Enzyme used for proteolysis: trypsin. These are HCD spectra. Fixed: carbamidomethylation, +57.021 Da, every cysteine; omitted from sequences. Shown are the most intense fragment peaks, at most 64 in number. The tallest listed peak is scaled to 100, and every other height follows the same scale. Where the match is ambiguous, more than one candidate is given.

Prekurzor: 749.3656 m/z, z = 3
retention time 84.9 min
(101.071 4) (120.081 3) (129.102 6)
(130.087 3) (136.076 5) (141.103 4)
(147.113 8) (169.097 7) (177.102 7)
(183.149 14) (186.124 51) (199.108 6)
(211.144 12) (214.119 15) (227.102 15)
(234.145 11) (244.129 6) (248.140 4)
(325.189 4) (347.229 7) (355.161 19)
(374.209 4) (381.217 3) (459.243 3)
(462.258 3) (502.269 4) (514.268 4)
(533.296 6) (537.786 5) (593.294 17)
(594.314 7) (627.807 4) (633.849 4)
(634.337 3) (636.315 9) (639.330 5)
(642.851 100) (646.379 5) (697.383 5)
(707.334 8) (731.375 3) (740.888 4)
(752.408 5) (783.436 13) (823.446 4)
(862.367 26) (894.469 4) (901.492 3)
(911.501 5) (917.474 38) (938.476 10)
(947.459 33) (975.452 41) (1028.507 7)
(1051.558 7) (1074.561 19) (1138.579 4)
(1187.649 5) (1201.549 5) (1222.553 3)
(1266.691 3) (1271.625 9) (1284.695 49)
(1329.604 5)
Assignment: REFEEGGGLPEQPLNPDFSK (prob. 90%)
Elemental formula: C99H148N26O34
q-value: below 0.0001
Stretches of unproven order: R1-G8, P10-E11, P13-L14, P16-D17
Annotated peaks: 101.071 (Imm-Q), 120.081 (Imm-F), 129.102 (y1-H2O), 130.087 (y1-NH3), 147.113 (y1), 234.145 (y2), 325.189 (internal PLN), 355.161 (internal PEQ), 381.217 (y3), 459.243 (y8²⁺), 514.268 (y9-H2O²⁺), 593.294 (y5), 627.807 (y11-NH3²⁺), 636.315 (y11²⁺), 707.334 (y6), 862.367 (b8), 917.474 (y8), 947.459 (a9), 975.452 (b9), 1028.507 (y9-NH3), 1201.549 (b11), 1271.625 (y11), 1329.604 (b12)